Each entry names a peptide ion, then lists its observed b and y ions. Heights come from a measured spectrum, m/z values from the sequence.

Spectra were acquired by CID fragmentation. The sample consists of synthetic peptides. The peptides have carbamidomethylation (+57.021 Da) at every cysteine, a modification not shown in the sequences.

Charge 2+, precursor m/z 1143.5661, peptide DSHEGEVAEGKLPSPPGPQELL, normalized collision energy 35
340.125|1 b3
374.229|1 y3
469.168|4 b4
502.287|1 y4
526.189|2 b5
570.252|1 b11++
599.340|3 y5
638.369|1 y12++
655.232|10 b6
656.361|3 y6
675.320|1 b13++
731.401|1 y14++
753.414|8 y7
754.300|17 b7
767.363|1 b15++
816.454|1 y16++
825.337|13 b8
844.400|1 b17++
850.467|100 y8
892.926|1 b18++
909.486|1 y18++
937.499|7 y9
954.380|24 b9
956.955|3 b19++
974.007|1 y19++
1011.401|8 b10
1021.477|9 b20++
1034.552|45 y10
1042.537|17 y20++
1078.019|29 b21++
1086.053|17 y21++
1147.636|2 y11
1252.580|28 b12
1275.731|5 y12
1332.752|28 y13
1349.633|3 b13
1436.665|31 b14
1461.795|12 y14
1532.832|18 y15
1533.718|10 b15
1630.771|1 b16
1631.900|7 y16
1687.792|3 b17
1760.943|1 y17
1784.845|1 b18
1817.964|5 y18
1912.904|1 b19
1947.007|2 y19

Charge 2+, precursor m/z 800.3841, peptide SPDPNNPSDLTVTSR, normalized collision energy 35
262.151|2 y2
300.119|6 b3
363.199|11 y3
396.217|2 y7++
397.172|2 b4
439.733|1 y8++
462.267|8 y4
488.259|1 y9++
511.215|4 b5
545.280|2 y10++
563.315|17 y5
602.302|1 y11++
625.258|21 b6
650.828|57 y12++
676.399|22 y6
708.342|14 y13++
722.310|1 b7
756.868|4 y14++
791.426|24 y7
809.342|1 b8
878.458|6 y8
924.369|9 b9
975.511|100 y9
1037.453|3 b10
1089.553|15 y10
1138.501|1 b11
1203.596|4 y11
1237.570|4 b12
1300.649|18 y12
1338.617|1 b13
1415.676|4 y13
1425.649|1 b14

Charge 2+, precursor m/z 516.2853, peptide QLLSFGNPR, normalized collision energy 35
175.119|1 y1
222.122|1 y4++
242.150|14 b2
272.172|35 y2
295.656|1 y5++
339.172|6 y6++
355.234|18 b3
386.215|13 y3
395.714|15 y7++
442.266|6 b4
443.236|100 y4
452.256|1 y8++
589.334|5 b5
590.305|51 y5
646.356|1 b6
677.337|67 y6
760.399|3 b7
790.421|43 y7
857.452|1 b8
903.505|1 y8

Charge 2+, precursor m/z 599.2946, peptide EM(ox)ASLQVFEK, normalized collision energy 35
276.155|16 y2
277.085|7 b2
348.122|3 b3
382.221|1 y6++
423.224|74 y3
435.154|2 b4
461.256|5 y8++
522.292|65 y4
534.773|3 y9++
548.238|2 b5
650.351|100 y5
676.297|2 b6
763.435|48 y6
775.365|6 b7
850.467|45 y7
921.504|52 y8
922.434|17 b8
1051.476|3 b9